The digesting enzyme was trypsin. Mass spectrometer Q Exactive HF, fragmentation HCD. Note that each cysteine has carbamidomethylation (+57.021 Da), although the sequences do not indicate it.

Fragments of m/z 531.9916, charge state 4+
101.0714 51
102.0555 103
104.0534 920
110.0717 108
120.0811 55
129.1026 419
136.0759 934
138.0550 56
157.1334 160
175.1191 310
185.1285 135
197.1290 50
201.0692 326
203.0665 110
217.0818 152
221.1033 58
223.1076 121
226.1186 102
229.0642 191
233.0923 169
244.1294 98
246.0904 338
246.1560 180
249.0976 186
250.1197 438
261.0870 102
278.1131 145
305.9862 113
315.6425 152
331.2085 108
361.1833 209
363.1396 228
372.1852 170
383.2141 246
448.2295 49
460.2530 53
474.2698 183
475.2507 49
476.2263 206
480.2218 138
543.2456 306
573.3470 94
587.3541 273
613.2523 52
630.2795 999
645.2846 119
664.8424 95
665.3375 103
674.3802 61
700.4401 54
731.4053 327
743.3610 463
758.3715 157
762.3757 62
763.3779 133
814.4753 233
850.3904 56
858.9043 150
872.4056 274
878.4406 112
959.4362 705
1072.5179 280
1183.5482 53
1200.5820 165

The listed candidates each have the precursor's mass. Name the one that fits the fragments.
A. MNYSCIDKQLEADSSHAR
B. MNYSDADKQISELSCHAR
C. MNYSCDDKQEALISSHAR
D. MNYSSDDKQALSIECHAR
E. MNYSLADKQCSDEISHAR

B, sequence MNYSDADKQISELSCHAR.

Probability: 99%
Fragment ions: 630.2795 [y5], 136.0759 [Y immonium], 104.0534 [M immonium], 959.4362 [y8], 743.3610 [y6], 250.1197 [internal NY-CO], 246.0904 [b2], 175.1191 [y1], 543.2456 [y4], 1072.5179 [y9], 872.4056 [y7], 383.2141 [y3], 229.0642 [b2-NH3], 246.1560 [y2], 372.1852 [y6++], 1200.5820 [y10], 315.6425 [y5++], 217.0818 [internal SE], 858.9043 [y15++], 278.1131 [internal NY], 480.2218 [y8++], 203.0665 [internal SD], 110.0717 [H immonium], 102.0555 [E immonium], 244.1294 [internal DK], 664.8424 [y11++], 850.3904 [y15-NH3++], 1183.5482 [y10-NH3], 613.2523 [y5-NH3], 101.0714 [Q immonium]
Probable co-eluting peptide: IAM(ox)GTLEVGR, 2+, precursor 531.79. Ions: 185.1285 [b2], 331.2085 [y3], 460.2530 [y4], 674.3802 [y6], 731.4053 [y7], 878.4406 [y8]